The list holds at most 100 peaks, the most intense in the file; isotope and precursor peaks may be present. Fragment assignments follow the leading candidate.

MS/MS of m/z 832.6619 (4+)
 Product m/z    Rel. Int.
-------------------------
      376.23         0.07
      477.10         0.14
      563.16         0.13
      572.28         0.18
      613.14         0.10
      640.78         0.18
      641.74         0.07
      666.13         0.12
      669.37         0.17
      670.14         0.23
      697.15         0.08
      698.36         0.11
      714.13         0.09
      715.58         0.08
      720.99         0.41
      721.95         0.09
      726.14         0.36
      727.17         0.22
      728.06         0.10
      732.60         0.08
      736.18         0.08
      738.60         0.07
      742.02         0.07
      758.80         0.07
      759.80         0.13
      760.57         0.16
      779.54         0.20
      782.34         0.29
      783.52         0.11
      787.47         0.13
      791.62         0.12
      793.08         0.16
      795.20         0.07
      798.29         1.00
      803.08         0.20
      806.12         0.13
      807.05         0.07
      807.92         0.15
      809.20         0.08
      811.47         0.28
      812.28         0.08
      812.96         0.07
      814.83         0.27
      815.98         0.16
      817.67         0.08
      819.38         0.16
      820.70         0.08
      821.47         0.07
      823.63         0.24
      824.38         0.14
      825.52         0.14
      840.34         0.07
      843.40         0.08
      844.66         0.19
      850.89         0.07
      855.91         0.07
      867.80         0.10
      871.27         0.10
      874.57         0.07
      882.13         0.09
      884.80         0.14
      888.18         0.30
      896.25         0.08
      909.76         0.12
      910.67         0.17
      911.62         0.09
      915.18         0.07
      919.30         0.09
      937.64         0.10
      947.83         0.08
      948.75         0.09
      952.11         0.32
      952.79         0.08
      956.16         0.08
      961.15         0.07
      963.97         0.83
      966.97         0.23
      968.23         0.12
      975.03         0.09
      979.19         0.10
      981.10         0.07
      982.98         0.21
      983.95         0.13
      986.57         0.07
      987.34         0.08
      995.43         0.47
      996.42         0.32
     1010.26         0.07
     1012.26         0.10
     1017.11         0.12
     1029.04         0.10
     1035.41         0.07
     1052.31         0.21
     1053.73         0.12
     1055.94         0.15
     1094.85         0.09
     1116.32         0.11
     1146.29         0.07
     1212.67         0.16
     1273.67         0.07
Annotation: 666.13 is y(5); 779.54 is y(6); 966.97 is y(15)^2; 995.43 is y(16)^2; 1116.32 is y(18)^2; 1273.67 is y(20)^2; 572.28 is b(3); 669.37 is b(4); 782.34 is b(5); 670.14 is b(9)^2; 698.36 is b(10)^2; 742.02 is b(11)^2; 888.18 is b(20)^3; 783.52 is b(5) isotope
Candidates:
#1 [Acetyl]-GDK[TMT6plex]PIWEQIGSSFIQHYYQLFDNDR - 0.99
Modifications: acetylation on the N-terminus and a TMT 6/10/11-plex tag on K3; Bonds covered: 9 of 24; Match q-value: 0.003; Protein: Nuclear transport factor 2 (Nutf2, P61971); Protein positions: 2-26; Taxon: Mus musculus; Precursor neutral mass: 3326.618 Da

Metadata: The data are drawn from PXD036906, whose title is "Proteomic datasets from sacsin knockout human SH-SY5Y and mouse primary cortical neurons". Sample from Mus musculus. For digestion, trypsin was used. MS2 fragmentation method: CID. MS2 resolution: low (0.5 m/z tolerance).